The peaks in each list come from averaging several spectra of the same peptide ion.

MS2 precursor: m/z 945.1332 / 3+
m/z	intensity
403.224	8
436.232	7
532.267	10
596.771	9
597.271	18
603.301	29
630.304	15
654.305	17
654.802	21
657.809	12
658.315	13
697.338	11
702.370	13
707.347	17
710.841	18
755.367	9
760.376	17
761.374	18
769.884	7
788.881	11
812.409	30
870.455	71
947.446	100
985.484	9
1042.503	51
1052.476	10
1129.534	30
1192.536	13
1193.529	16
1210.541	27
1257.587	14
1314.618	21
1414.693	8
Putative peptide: LASAPTSSSYSSAPLVGGASGDPAVAEEVR, probability 0.90
Mods: none
Elemental formula: C120H193N33O46
Intensity explained: 61%
Order not shown by the fragments: L1-S11, S12-A13, P14-L15, G18-A19, P23-A24, E28-R30
What each peak is: {"y8": 870.455, "y10": 1042.503, "y17++": 812.409, "y11": 1129.534, "y5": 603.301, "b13": 1210.541, "y14": 1314.618, "y15++": 707.347, "b13-H2O iso1": 1193.529, "y13": 1257.587, "y14++ iso1": 658.315, "b13-H2O": 1192.536, "y6": 702.370, "y14++": 657.809, "b8-H2O": 697.338, "y4": 532.267, "b11": 1052.476, "y9": 985.484, "y16-NH3++": 755.367, "y3": 403.224}

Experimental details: This one is from Zea mays. Fragmentation was done with CID.